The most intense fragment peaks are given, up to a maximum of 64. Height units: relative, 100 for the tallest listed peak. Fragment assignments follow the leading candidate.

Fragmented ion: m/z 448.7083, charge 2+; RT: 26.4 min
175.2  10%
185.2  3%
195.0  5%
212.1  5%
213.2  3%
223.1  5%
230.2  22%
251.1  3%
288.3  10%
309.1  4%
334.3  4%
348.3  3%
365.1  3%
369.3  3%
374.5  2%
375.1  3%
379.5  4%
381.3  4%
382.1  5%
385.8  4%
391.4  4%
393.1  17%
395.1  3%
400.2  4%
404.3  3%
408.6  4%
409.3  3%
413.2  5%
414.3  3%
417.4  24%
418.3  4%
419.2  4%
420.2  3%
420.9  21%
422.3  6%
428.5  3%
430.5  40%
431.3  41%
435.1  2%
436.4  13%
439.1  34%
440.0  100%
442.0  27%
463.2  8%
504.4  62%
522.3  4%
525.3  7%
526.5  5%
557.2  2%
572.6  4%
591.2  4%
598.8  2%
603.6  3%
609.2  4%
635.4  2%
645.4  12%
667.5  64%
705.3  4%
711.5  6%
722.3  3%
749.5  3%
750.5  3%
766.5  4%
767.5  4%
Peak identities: 175.2 [y1], 288.3 [y2], 417.4 [y3], 504.4 [y4], 667.5 [y5], 230.2 [b2], 393.1 [b3], 609.2 [b5], 212.1 [b2-H2O], 463.2 [b4-NH3], 440.0 [prec-H2O++], 418.3 [y3 isotope]
Best hit: DNYSELR [confident, 99%]
Chemical formula: C37H57N11O15
Precursor error: -1.7 ppm
Share of listed intensity explained: 49%
Cleavages seen: 5 of 6
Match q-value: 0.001
Protein's organism: Bacteroides thetaiotaomicron

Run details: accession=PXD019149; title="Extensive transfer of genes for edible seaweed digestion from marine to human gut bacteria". Sample origin: Bacteroides thetaiotaomicron. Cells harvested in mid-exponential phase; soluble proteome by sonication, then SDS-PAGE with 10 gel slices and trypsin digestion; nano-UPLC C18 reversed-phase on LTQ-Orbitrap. Conditions of this sample: strain: 3731. Digestion: trypsin. Measured on LTQ Orbitrap Classic (CID). MS2 resolution: low (0.5 m/z tolerance).